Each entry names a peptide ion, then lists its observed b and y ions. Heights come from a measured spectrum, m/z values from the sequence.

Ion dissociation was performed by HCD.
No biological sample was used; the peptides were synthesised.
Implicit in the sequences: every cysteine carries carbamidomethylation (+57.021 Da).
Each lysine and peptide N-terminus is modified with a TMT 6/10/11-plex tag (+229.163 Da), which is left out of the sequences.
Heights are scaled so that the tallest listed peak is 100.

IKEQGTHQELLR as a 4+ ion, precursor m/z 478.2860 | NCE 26
175.12 29 y1
201.15 1 y3(2+)
288.20 11 y2
329.70 18 y5(2+)
343.25 1 b1
350.76 4 b2(2+)
398.23 44 y6(2+)
401.29 27 y3
415.28 32 b3(2+)
418.25 55 b7(3+)
448.75 3 y7(2+)
460.94 81 b8(3+)
503.95 58 b9(3+)
507.82 26 b5(2+)
523.30 4 y11(3+)
530.33 67 y4
541.29 11 y9(2+)
541.65 32 b10(3+)
558.34 100 b6(2+)
579.34 13 b11(3+)
626.87 74 b7(2+)
658.39 84 y5
795.45 11 y6
811.97 1 b10(2+)

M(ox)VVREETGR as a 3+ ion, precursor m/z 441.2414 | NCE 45
175.12 100 y1
232.14 23 y2
333.19 46 y3
374.19 5 y6(2+)
377.21 19 b1
423.73 12 y7(2+)
462.23 34 y4
473.26 12 y8(2+)
476.27 8 b2
591.27 42 y5

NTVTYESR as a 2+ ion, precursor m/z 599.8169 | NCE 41
175.12 93 y1
262.15 100 y2
344.21 28 b1
445.26 47 b2
544.33 35 b3
554.26 9 y4
645.38 63 b4
655.30 14 y5
754.37 9 y6
808.44 18 b5
855.42 13 y7
937.48 19 b6
1024.51 16 b7

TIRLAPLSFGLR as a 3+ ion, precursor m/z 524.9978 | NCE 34
175.12 33 y1
300.71 33 b3(2+)
643.40 100 b10(2+)
699.94 33 b11(2+)
789.46 33 y7